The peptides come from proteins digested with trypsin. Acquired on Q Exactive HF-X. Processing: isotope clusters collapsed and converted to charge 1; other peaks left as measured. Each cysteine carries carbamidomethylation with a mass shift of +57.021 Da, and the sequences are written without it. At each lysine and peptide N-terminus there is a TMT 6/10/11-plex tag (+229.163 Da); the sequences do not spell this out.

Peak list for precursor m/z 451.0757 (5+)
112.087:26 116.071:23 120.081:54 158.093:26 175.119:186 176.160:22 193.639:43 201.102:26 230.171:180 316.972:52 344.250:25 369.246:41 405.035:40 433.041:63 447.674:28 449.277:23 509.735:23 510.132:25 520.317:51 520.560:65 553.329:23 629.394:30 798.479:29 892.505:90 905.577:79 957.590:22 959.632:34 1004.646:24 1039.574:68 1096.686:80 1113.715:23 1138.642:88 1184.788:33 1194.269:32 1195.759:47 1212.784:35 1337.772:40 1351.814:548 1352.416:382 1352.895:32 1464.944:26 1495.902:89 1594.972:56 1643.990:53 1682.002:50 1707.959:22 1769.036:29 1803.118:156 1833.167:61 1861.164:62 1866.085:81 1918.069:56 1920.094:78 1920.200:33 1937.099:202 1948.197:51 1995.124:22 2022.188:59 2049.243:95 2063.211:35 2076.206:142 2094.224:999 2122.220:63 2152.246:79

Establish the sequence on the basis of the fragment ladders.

The 5+ precursor ion, m/z 451.0757, has neutral mass 2250.342 Da.

y-ion series, C-terminus onward, starting at 19.018 (water plus a proton):
y1 175.119: +156.101 = R
y ion 892.505: +717.386 = residues left unassigned
y ion 1039.574: +147.069 = F
y ion 1138.642: +99.068 = V
y ion 1495.902: +357.260 = K(+229.16)
y ion 1594.972: +99.070 = V
y ion 1682.002: +87.030 = S
y ion 1769.036: +87.034 = S
y ion 1866.085: +97.049 = P
Delta mass, final y ion to intact peptide (MH+): 385.26 = R with the terminal +229.16

In the b series, reading runs from the N-terminus and begins at a proton (1.007):
b ion 1113.715: +1112.708 = residues left unassigned
b ion 1212.784: +99.069 = V
b ion 1861.164: +648.380 = residues left unassigned
b ion 1948.197: +87.033 = S
MH+ minus water minus the last b ion: 285.14 = a mass that would fit E + R, or V + W

Given the precursor mass, the b ion at 1861.164 and the y ion at 892.505 break bonds that are 501.31 apart: residues left unassigned
Given the precursor mass, the b ion at 1948.197 and the y ion at 175.119 break bonds that are 129.04 apart: E

Sequence with mass gaps: RPSSVKVF[gap 501.31]SER.

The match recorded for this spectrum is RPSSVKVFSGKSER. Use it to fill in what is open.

SGK[TMT6plex] weighs 501.311, for the gap of 501.31.
The whole peptide comes to 2250.342 Da, against 2250.342 measured.

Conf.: 99%
Labelled peaks: 112.087 [immonium R-NH3], 120.081 [immonium F], 158.093 [y1-NH3], 175.119 [y1], 193.639 [b1^2], 230.171 [whole tag], 447.674 [prec-NH3^5], 553.329 [b3-NH3], 892.505 [y6], 1039.574 [y7], 1096.686 [b6-NH3], 1113.715 [b6], 1138.642 [y8], 1184.788 [a7], 1195.759 [b7-NH3], 1212.784 [b7], 1495.902 [y9], 1594.972 [y10], 1682.002 [y11], 1769.036 [y12], 1833.167 [a11], 1861.164 [b11], 1866.085 [y13], 1920.200 [a12], 1948.197 [b12]